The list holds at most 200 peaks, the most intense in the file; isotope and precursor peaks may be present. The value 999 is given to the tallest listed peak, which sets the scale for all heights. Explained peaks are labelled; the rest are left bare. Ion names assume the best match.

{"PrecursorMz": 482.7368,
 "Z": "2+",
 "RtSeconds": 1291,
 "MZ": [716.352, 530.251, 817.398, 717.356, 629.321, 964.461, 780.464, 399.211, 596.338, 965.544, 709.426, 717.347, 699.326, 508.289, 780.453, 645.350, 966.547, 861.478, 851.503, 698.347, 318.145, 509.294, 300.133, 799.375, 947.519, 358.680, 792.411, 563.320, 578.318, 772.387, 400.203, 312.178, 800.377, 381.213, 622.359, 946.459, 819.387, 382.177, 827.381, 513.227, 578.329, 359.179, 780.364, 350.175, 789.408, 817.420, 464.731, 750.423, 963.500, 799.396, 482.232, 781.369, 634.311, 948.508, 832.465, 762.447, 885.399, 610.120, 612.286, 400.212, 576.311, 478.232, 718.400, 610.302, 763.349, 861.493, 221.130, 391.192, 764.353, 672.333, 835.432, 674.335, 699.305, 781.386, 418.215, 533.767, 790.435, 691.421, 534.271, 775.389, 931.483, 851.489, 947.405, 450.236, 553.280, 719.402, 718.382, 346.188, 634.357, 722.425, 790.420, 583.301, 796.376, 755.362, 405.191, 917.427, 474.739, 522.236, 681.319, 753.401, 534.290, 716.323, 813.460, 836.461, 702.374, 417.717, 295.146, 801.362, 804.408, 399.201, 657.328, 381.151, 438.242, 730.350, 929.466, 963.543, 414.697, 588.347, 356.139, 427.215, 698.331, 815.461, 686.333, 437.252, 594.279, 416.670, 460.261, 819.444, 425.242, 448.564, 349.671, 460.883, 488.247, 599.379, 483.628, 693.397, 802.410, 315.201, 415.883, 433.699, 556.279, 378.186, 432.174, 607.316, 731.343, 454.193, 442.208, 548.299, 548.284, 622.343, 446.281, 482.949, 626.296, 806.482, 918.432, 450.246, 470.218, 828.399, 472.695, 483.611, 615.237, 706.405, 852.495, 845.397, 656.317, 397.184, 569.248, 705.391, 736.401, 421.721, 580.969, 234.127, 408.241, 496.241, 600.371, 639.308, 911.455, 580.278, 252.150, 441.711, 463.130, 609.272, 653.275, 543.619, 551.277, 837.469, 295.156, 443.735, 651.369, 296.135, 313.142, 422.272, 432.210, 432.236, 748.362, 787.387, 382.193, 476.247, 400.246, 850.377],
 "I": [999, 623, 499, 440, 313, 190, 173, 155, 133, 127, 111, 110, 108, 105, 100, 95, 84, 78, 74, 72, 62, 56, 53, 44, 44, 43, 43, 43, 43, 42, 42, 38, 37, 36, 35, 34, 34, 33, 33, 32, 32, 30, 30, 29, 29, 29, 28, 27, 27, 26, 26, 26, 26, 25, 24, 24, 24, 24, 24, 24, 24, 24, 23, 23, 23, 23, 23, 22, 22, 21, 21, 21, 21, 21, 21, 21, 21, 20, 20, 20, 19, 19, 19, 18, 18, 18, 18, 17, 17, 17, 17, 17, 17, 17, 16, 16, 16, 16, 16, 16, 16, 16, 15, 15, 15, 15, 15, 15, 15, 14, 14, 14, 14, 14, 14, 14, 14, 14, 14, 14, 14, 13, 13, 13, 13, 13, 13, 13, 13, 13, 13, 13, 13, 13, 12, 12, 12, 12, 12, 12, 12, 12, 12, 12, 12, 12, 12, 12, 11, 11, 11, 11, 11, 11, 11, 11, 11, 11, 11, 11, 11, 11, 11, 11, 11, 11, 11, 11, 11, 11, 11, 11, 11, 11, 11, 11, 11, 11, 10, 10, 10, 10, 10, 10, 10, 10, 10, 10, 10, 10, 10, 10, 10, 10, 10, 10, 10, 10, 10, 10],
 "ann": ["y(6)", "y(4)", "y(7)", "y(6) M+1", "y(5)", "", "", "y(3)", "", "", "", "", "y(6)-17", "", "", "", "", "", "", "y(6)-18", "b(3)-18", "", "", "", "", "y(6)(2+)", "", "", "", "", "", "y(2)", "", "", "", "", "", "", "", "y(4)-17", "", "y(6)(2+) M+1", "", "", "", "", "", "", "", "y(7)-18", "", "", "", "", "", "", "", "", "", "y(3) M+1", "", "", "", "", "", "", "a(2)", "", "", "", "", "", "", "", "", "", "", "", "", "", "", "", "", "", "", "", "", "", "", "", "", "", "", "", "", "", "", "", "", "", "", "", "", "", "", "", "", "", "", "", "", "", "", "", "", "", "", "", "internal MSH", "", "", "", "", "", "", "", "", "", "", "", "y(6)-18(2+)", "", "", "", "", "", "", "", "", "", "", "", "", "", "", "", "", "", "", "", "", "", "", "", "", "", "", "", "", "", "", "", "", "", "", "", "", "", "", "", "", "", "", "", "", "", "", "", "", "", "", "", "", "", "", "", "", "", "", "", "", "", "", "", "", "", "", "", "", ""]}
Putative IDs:
1) FTSVMSHR, very high
Modifications: none; Calculated mass: 963.4596 Da; Error: -0.6 ppm; Observed mass: 963.459 Da; Order not shown by the fragments: H7-R8

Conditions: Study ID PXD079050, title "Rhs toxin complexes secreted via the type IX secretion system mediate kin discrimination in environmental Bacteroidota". This one is from Chryseobacterium nematophagum. Recorded for this sample: material: culture supernatant (secreted proteins); time: overnight culture; extract: TCA precipitation. Protein digestion was performed with trypsin. The instrument used was timsTOF HT.